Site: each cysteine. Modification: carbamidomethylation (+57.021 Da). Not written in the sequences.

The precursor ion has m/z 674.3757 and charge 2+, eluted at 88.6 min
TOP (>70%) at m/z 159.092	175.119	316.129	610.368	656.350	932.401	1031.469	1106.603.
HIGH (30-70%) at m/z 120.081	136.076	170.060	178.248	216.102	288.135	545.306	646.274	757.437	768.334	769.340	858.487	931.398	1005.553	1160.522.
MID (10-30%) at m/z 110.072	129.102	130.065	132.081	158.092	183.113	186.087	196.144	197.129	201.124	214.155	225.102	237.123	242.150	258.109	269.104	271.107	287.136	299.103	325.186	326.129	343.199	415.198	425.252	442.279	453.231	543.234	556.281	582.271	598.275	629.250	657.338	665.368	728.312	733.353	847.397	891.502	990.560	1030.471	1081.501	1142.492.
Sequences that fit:
- QLTFTFPAPGIR | secure
PTMs: none
Elemental formula: C64H98N16O16
Monoisotopic mass: 1346.7347 Da
Precursor mass error: +1.6 ppm
Explained intensity: 28%
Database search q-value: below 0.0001
Order taken from the database: Q1-L2, P7-A8, P9-I11
Fragment assignments: [(120.081, "imm(F)"), (158.092, "y_1-NH3"), (175.119, "y_1"), (214.155, "a_2"), (242.150, "b_2"), (325.186, "b_3-H2O"), (343.199, "b_3"), (425.252, "y_4-NH3"), (442.279, "y_4"), (610.368, "y_6"), (665.368, "parent-H2O 2+"), (757.437, "y_7"), (858.487, "y_8"), (1005.553, "y_9"), (1106.603, "y_10")]
Probable co-eluting peptide: WEVYGEEMFR [z=2] - b_2 316.129, b_3 415.198, y_3 453.231, y_4 582.271, y_6 768.334, y_7 931.398, y_8 1030.471

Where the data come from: Sample species: Moorella thermoacetica ATCC 39073. Conditions of this sample: strain: ATCC 39073. Peptides were produced with trypsin as the protease. Recorded with HCD fragmentation (instrument: Orbitrap Fusion Lumos).